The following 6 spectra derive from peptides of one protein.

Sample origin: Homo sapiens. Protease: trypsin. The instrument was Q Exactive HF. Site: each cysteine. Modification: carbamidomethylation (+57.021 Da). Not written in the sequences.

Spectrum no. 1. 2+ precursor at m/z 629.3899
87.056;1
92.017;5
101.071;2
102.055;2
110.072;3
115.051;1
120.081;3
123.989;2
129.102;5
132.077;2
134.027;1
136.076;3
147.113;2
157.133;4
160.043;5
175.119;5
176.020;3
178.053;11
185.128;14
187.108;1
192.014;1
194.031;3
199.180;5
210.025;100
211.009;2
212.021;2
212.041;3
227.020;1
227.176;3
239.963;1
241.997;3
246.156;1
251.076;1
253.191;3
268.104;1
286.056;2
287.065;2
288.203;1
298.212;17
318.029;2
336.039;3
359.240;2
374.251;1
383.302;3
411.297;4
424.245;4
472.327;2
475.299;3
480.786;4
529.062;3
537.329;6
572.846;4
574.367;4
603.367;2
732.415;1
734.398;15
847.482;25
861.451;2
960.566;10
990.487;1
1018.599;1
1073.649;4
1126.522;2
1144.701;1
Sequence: LALILCVTKAR, very high, 99%
Marked peaks: y1 = 175.119, y2 = 246.156, y3 = 374.251, y4 = 475.299, y5 = 574.367, y6 = 734.398, y7 = 847.482, y7^2 = 424.245, y8 = 960.566, y8^2 = 480.786, y9 = 1073.649, y9^2 = 537.329, y10^2 = 572.846, b2 = 185.128, b3 = 298.212, b4 = 411.297, a2 = 157.133, a4 = 383.302

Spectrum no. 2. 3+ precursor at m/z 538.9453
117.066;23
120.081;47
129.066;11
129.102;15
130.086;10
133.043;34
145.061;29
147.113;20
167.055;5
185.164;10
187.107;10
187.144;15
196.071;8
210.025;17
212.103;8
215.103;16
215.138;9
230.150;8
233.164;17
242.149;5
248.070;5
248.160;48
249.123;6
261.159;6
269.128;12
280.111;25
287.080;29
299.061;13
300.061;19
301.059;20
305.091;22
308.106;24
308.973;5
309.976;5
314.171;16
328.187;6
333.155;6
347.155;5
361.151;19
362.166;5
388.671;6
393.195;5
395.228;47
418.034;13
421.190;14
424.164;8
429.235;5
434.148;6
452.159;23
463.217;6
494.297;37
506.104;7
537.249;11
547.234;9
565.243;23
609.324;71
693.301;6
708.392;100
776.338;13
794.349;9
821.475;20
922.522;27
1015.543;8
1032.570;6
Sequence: GSCFIQTLVDVFTK, very high, 99%
Marked peaks: y1 = 147.113, y2 = 248.160, y3 = 395.228, y4 = 494.297, y5 = 609.324, y6 = 708.392, y7 = 821.475, y8 = 922.522, b2 = 145.061, b3 = 305.091, b4 = 452.159, b5 = 565.243, b6 = 693.301, b7 = 794.349, y1-H2O = 129.102, y1-NH3 = 130.086, y2-H2O = 230.150, y9-H2O = 1032.570, b3-H2O = 287.080, b4-H2O = 434.148, b5-H2O = 547.234, b7-H2O = 776.338, a2 = 117.066, a4 = 424.164, a5 = 537.249, internal VD-CO = 187.107, internal TL-CO = 187.144, internal VD = 215.103, internal TL = 215.138, internal FI-CO = 233.164, internal IQ = 242.149, internal SC = 248.070, internal FT = 249.123, internal FI = 261.159, internal CF-CO = 280.111, internal CF = 308.106, internal VDV = 314.171, internal LVD = 328.187, internal CFI = 421.190, internal TLVD = 429.235, internal DVFT = 463.217, immonium F = 120.081, immonium C(cam) = 133.043

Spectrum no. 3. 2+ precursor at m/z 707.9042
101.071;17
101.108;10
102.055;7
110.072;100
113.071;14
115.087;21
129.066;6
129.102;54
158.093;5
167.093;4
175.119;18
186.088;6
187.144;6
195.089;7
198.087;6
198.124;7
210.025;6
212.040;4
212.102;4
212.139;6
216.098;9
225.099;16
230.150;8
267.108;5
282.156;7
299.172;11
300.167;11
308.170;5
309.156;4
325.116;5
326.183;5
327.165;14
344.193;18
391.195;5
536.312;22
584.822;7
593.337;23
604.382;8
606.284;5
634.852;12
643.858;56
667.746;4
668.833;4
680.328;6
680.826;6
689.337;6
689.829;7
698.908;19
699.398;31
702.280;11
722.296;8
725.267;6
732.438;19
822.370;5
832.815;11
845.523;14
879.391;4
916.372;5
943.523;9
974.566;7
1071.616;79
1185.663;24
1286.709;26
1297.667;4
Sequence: KTNPEIQSTLRK, very high, 99%
Marked peaks: y5 = 604.382, y6 = 732.438, y7 = 845.523, y8 = 974.566, y9 = 1071.616, y9^2 = 536.312, y10 = 1185.663, y10^2 = 593.337, y11 = 1286.709, y11^2 = 643.858, b2 = 230.150, b3 = 344.193, b11^2 = 634.852, y1-H2O = 129.102, y10-NH3^2 = 584.822, b2-H2O = 212.139, b3-H2O = 326.183, b3-NH3 = 327.165, a1 = 101.108, precursor-NH3^2 = 699.398, internal TN-H2O = 198.087, internal NP = 212.102, internal TN = 216.098, immonium Q = 101.071, immonium E = 102.055

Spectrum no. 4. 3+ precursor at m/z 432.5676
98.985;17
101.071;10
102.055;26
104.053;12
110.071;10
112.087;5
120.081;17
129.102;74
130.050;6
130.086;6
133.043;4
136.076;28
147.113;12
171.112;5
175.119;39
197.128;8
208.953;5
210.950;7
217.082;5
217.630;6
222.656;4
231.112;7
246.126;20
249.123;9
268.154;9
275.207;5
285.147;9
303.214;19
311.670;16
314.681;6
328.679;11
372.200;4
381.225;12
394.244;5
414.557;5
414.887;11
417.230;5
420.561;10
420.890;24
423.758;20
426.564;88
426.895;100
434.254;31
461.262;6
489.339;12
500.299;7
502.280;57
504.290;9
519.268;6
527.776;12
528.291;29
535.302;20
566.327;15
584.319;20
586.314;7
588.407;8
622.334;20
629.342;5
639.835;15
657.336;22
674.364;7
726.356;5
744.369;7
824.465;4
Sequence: QLRFESTMKR, very high, 99%
Marked peaks: y1 = 175.119, y2 = 303.214, y3 = 434.254, y3^2 = 217.630, y4 = 535.302, y4^2 = 268.154, y5 = 622.334, y5^2 = 311.670, y8^2 = 527.776, y9^2 = 584.319, b5 = 674.364, y3-NH3 = 417.230, y8-NH3^2 = 519.268, b3-NH3 = 381.225, b4-NH3 = 528.291, b5-NH3 = 657.336, b5-H2O^2 = 328.679, b6-NH3 = 744.369, a1 = 101.071, precursor-H2O^3 = 426.564, precursor-NH3^3 = 426.895, internal ES = 217.082, immonium E = 102.055, immonium M = 104.053, immonium R-NH3 = 112.087, immonium F = 120.081

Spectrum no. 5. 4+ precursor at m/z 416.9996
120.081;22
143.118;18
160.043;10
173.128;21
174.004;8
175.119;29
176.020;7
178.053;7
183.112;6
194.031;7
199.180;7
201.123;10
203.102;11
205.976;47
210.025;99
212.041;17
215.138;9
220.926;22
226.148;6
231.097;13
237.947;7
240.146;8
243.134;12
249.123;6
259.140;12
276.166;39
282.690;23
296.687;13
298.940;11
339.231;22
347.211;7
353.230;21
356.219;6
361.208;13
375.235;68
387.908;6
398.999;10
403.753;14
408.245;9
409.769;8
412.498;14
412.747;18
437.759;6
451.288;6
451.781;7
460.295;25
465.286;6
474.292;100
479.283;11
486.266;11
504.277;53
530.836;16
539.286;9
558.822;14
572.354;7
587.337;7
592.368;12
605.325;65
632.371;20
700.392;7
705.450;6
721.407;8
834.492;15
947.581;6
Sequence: RKGHILELLTEVTR, very high, 99%
Marked peaks: y1 = 175.119, y2 = 276.166, y3 = 375.235, y4 = 504.277, y5 = 605.325, b4 = 479.283, b4^2 = 240.146, b5 = 592.368, b5^2 = 296.687, b6 = 705.450, b6^2 = 353.230, b7 = 834.492, b8 = 947.581, b8^2 = 474.292, b9^2 = 530.836, b10^3 = 387.908, y2-NH3 = 259.140, y4-H2O = 486.266, y6-H2O = 700.392, b8-H2O^2 = 465.286, b10-H2O^2 = 572.354, a4 = 451.288, precursor-H2O^4 = 412.498, precursor-NH3^4 = 412.747, internal VT-CO = 173.128, internal VT-H2O = 183.112, internal VT = 201.123, internal TE-CO = 203.102, internal LT = 215.138, internal TE = 231.097, internal LE = 243.134, internal ILE = 356.219

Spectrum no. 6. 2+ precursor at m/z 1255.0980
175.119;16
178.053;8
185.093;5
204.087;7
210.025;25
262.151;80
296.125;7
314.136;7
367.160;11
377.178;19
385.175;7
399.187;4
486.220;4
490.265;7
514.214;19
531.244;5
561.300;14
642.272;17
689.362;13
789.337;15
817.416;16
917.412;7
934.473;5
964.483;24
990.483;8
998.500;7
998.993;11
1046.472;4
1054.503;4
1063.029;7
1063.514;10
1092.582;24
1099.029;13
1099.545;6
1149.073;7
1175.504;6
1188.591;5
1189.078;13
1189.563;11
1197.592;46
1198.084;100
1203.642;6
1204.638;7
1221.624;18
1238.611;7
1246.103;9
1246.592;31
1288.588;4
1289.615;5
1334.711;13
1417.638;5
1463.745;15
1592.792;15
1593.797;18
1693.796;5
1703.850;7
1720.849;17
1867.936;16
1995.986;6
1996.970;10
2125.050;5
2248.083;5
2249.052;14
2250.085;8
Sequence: DPTAEQFQEELEKFQQAIDSR, very high, 99%
Marked peaks: y1 = 175.119, y2 = 262.151, y3 = 377.178, y4 = 490.265, y5 = 561.300, y6 = 689.362, y7 = 817.416, y8 = 964.483, y9 = 1092.582, y10 = 1221.624, y11 = 1334.711, y12 = 1463.745, y13 = 1592.792, y14 = 1720.849, y15 = 1867.936, y15^2 = 934.473, y16 = 1995.986, y16^2 = 998.500, y17 = 2125.050, y17^2 = 1063.029, y19^2 = 1149.073, y20^2 = 1197.592, b3 = 314.136, b4 = 385.175, b5 = 514.214, b6 = 642.272, b7 = 789.337, b8 = 917.412, b10 = 1175.504, b11 = 1288.588, b12 = 1417.638, b19 = 2248.083, y14-NH3 = 1703.850, y17-NH3^2 = 1054.503, y20-H2O^2 = 1188.591, y20-NH3^2 = 1189.078, b3-H2O = 296.125, b4-H2O = 367.160, a2 = 185.093, a5 = 486.220, precursor-H2O^2 = 1246.103, precursor-NH3^2 = 1246.592, internal PTAE = 399.187, y16^2+i = 998.993, y20^2+i = 1198.084, y13+i = 1593.797

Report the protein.
Caspase-14 (CASP14, P31944).

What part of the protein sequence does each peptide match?
LALILCVTKAR (19-29), QLRFESTMKR (45-54), DPTAEQFQEELEKFQQAIDSR (55-75), GSCFIQTLVDVFTK (184-197), RKGHILELLTEVTR (198-211), KTNPEIQSTLRK (226-237).

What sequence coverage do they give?
Out of 242 residues, 82; that is 34%.